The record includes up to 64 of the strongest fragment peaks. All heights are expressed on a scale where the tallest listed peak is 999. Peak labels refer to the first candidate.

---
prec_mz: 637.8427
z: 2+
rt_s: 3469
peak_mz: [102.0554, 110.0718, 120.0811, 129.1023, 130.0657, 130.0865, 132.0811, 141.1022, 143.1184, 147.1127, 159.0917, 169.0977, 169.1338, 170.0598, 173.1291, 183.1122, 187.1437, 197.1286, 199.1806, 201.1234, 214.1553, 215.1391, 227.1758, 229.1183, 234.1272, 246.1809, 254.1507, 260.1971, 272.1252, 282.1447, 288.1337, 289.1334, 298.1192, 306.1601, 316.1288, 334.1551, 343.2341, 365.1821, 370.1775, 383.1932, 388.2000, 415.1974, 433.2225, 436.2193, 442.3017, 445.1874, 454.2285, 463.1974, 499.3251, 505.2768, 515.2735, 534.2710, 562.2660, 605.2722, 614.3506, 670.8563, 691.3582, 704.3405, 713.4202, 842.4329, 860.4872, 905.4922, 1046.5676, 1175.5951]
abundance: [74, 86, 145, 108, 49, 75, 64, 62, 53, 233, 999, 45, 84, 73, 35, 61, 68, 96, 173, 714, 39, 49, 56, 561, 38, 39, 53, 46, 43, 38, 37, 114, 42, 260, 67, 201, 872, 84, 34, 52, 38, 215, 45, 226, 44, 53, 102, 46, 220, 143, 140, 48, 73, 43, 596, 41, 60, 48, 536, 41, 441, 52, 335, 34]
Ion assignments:
- y1+, 147.1127
- y2+, 246.1809
- y3+, 343.2341
- y4+, 442.3017
- y5+, 499.3251
- y6+, 614.3506
- y7+, 713.4202
- y8+, 860.4872
- y9+, 1046.5676
- b2+, 229.1183
- b3+, 415.1974
- b4+, 562.2660
- y1-H2O+, 129.1023
- y1-NH3+, 130.0865
- y9-NH3++, 515.2735
- a2+, 201.1234
- a4+, 534.2710
- internal VP-CO, 169.1338
- internal VP, 197.1286
- internal GVP, 254.1507
- internal VN[Deamidated]G, 272.1252
- internal EW-CO, 288.1337
- internal EW-H2O, 298.1192
- internal WF-CO, 306.1601
- internal EW, 316.1288
- internal WF, 334.1551
- internal WFV, 433.2225
- internal EWF-H2O, 445.1874
- internal EWF, 463.1974
- Imm-E, 102.0554
- Imm-F, 120.0811
- Imm-W, 159.0917
Suggested sequence: VEWFVN[Deamidated]GVPVK, 0.99
Formula: C62H91N13O16
Error: +0.1 ppm
Explained intensity: 78%
Source protein: Titin (PSYICH_LOCUS13344, A0A9P0D1M7)
Residues: 1304-1314
Order not shown by the fragments: V1-E2

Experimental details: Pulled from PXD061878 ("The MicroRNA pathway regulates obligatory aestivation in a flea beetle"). The sample derives from Psylliodes chrysocephalus. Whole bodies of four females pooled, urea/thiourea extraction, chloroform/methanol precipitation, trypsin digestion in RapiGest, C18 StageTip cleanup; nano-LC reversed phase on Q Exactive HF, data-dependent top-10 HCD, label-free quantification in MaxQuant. Recorded for this sample: material: whole body, adult females (pool of 4). The proteins were cleaved with trypsin. Spectra were acquired by HCD fragmentation.